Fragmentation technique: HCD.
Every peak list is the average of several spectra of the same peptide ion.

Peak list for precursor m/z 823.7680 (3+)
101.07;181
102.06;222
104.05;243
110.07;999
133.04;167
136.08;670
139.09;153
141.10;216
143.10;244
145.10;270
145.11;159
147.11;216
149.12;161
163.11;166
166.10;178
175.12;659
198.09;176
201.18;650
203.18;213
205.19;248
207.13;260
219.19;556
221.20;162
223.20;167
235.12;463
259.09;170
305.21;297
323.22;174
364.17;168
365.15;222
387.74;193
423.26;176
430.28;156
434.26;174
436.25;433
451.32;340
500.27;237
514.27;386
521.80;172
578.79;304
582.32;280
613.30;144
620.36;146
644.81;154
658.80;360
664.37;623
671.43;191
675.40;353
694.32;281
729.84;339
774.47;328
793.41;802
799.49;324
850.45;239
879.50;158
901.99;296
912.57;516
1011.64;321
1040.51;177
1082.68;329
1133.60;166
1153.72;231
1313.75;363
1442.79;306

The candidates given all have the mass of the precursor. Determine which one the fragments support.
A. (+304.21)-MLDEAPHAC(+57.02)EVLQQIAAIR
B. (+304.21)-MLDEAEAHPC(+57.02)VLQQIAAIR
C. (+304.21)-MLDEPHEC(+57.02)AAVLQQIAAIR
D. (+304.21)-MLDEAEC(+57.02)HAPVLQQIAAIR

(C)
In terms of matched b and y ions, the counts are 10 for A, 10 for B, 18 for C and 10 for D.

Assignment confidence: 99%
Explained peaks: y1 = 175.12, y4 = 430.28, y6 = 671.43, y7 = 799.49, y8 = 912.57, y9 = 1011.64, y10 = 1082.68, y11 = 1153.72, y12 = 1313.75, y13 = 1442.79, b1 = 436.25, b3 = 664.37, b4 = 793.41, b6²⁺ = 514.27, b7²⁺ = 578.79, b8²⁺ = 658.80, b9²⁺ = 694.32, b10²⁺ = 729.84, y4-NH3²⁺ = 207.13, int. PH = 235.12, int. EPH = 364.17, Imm-Q = 101.07, Imm-E = 102.06, Imm-M = 104.05, Imm-H = 110.07, Imm-C(cam) = 133.04, intact tag = 305.21